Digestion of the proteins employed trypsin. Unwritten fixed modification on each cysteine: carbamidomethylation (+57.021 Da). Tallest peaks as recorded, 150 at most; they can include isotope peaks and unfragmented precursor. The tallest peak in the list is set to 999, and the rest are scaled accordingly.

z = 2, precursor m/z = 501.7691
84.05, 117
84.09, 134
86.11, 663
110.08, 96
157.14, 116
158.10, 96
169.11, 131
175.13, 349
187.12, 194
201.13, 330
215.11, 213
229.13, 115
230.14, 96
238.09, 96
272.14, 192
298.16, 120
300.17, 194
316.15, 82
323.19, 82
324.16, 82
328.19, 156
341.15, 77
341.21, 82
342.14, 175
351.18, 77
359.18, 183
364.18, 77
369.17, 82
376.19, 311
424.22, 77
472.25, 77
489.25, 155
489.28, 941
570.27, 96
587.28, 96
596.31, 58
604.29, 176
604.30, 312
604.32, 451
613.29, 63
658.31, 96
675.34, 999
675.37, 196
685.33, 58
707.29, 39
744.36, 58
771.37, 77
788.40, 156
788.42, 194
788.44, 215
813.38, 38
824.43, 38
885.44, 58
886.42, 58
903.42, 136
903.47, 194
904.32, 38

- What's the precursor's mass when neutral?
  1001.524 Da, i.e. (m/z − 1.00728) × 2.

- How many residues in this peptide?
  The peptide is 9 residues long.

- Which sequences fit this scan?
  VDIADLSNR
Estimated confidence: confident

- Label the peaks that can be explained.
  675.34 is y6; 489.28 is y4; 604.30 is y5; 376.19 is y3; 788.42 is y7; 903.47 is y8; 328.19 is b3; 587.28 is y5-NH3; 658.31 is y6-NH3; 316.15 is int DLS; 472.25 is y4-NH3; 885.44 is y8-H2O; 886.42 is y8-NH3

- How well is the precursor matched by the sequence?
  From the calculated m/z, 501.7644, an error of +9.4 ppm follows.

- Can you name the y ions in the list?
  y3, y4, y5, y6, y7 and y8.

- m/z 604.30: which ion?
  Ion: y5. m/z: 604.30. Corresponds to the last 5 residues (DLSNR), charge 1+.

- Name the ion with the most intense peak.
  m/z 675.34 is due to y6, that is, the last 6 residues (ADLSNR), charge 1+.